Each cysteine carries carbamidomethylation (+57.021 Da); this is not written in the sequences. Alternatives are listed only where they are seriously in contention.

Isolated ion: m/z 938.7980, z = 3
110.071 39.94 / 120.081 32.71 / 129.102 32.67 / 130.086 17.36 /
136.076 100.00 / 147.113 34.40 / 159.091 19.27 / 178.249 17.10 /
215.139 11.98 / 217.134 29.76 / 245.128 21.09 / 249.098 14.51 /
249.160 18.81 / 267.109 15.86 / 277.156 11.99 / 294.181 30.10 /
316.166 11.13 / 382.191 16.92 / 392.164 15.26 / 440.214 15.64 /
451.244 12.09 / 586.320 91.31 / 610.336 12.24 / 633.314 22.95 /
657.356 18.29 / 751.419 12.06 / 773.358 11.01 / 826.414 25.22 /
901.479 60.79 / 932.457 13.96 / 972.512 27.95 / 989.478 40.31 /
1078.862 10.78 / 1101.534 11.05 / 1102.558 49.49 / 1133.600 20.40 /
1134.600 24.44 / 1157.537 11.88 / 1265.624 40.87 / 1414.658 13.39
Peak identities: 110.071 -> imm. H, 120.081 -> imm. F, 129.102 -> y1-H2O, 130.086 -> y1-NH3, 136.076 -> imm. Y, 147.113 -> y1, 217.134 -> internal-PF-CO, 245.128 -> internal-PF, 249.160 -> internal-YL-CO, 277.156 -> internal-YL, 316.166 -> internal-APF, 440.214 -> internal-PLND, 451.244 -> y8²⁺, 586.320 -> y5, 610.336 -> b5, 633.314 -> b10²⁺, 657.356 -> y6, 826.414 -> b7, 901.479 -> y8, 972.512 -> y9, 989.478 -> b8, 1102.558 -> b9, 1265.624 -> b10
Leading candidate: M(+15.99)VHILSEYLYLEDGYAPFAPLNDK
Confidence: probable, 90%
Precursor neutral mass: 2813.372 Da

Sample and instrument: Sampled organism(s): Prevotella intermedia ATCC 25611 = DSM 20706. Protease: trypsin. For these measurements the instrument was Orbitrap Fusion Lumos.